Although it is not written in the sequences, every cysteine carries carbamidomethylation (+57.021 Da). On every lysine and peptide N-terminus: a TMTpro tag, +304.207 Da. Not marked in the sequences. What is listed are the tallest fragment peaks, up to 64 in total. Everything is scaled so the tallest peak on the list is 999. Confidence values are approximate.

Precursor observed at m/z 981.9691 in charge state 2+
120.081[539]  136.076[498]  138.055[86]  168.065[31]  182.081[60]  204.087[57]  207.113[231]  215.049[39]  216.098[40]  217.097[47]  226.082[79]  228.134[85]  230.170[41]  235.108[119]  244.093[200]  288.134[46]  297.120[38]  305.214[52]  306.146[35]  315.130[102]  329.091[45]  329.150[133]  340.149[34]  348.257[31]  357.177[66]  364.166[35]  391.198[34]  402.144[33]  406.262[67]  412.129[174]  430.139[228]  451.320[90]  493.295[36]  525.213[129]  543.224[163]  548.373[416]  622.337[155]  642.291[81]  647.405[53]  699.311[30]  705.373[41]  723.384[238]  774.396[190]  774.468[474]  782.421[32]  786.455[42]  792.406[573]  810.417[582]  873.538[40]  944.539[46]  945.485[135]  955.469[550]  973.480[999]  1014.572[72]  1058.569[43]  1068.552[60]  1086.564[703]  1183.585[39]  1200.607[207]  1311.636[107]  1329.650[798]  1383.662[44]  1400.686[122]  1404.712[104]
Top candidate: TSETSYLNEAFSFY
Confidence: 0.99
Modifications: only the fixed ones | Formula: C84[13C]7H128N16[15N]2O30 | Mass error: +0.9 ppm | Share of listed intensity explained: 74% | Backbone bonds with an ion: 12 of 13 | Protein's organism: Rattus norvegicus | Observed mass: 1961.924 Da | Stretches of unproven order: F11-S12
Peaks accounted for: 182.081: y1, 329.150: y2, 406.262: b1, 493.295: b2, 622.337: b3, 723.384: b4, 810.417: b5, 973.480: b6, 1086.564: b7, 1200.607: b8, 1329.650: b9, 1400.686: b10, 705.373: b4-H2O, 792.406: b5-H2O, 955.469: b6-H2O, 1068.552: b7-H2O, 1183.585: b8-NH3, 1311.636: b9-H2O, 1383.662: b10-NH3, 782.421: a5, 945.485: a6, 1058.569: a7, 207.113: int(FS-CO), 216.098: int(NE-CO), 217.097: int(FS-H2O), 226.082: int(NE-H2O), 228.134: int(LN), 235.108: int(FS), 244.093: int(NE), 288.134: int(AFS-H2O), 297.120: int(NEA-H2O), 306.146: int(AFS), 315.130: int(NEA), 357.177: int(LNE), 391.198: int(YLN), 120.081: F immonium, 136.076: Y immonium, 305.214: cleaved tag

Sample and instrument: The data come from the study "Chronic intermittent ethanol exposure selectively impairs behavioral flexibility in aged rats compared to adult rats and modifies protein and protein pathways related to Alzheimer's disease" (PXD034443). The sample material stems from Rattus norvegicus. Enzyme used for proteolysis: trypsin. Which instrument? Q Exactive HF.